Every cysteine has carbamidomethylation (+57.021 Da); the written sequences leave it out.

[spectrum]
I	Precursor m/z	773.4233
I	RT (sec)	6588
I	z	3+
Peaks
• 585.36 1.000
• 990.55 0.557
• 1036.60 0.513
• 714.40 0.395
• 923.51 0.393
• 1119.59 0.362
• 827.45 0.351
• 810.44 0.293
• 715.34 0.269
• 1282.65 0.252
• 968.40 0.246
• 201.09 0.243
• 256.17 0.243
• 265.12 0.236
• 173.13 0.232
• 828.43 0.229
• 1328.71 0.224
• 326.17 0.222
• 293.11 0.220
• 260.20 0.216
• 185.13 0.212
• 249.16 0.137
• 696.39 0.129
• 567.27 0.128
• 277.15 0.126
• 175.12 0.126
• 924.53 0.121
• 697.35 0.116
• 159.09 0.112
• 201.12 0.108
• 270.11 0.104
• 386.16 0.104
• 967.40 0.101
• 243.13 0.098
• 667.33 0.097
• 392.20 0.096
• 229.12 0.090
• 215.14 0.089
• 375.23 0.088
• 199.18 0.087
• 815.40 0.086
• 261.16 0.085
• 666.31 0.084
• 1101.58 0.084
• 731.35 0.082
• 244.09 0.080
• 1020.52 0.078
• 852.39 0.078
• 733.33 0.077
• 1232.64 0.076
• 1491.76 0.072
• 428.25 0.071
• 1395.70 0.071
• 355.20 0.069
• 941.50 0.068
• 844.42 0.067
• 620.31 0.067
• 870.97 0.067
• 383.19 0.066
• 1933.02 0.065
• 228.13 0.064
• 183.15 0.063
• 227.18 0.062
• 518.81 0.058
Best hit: KPTTPGDILLYEYLEPLDLK 99%
Mass error: +1.0 ppm; Matched intensity: 60%; Bond coverage: 12 of 19; From protein: Uncharacterized HTH-type transcriptional regulator YbaQ (ybaQ, P0A9T6); Observed mass: 2317.248 Da
Assigned peaks: internal IL-CO = 199.18, internal DI-CO = 201.12, internal LE-CO = 215.14, internal IL = 227.18, internal DI = 229.12, internal LE = 243.13, internal LY-CO = 249.16, y2+ = 260.20, internal YE-CO = 265.12, internal PGD = 270.11, internal LY = 277.15, internal YE = 293.11, internal PLD = 326.17, y3+ = 375.23, internal PGDI = 383.19, b4+ = 428.25, b10++ = 518.81, y5+ = 585.36, y6-H2O+ = 696.39, b7+ = 697.35, y6+ = 714.40, b8+ = 810.44, b9+ = 923.51, y8+ = 990.55, b10+ = 1036.60, y9-H2O+ = 1101.58, y9+ = 1119.59, y10+ = 1282.65, b12+ = 1328.71, b13+ = 1491.76

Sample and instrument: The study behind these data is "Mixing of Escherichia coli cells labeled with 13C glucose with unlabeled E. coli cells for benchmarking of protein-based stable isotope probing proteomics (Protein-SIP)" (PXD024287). Organism: Escherichia coli. The sample: strain: K-12; material: cell pellet; medium: M9 minimal medium with glucose. The digest was prepared with trypsin. Measured on Q Exactive Plus (HCD).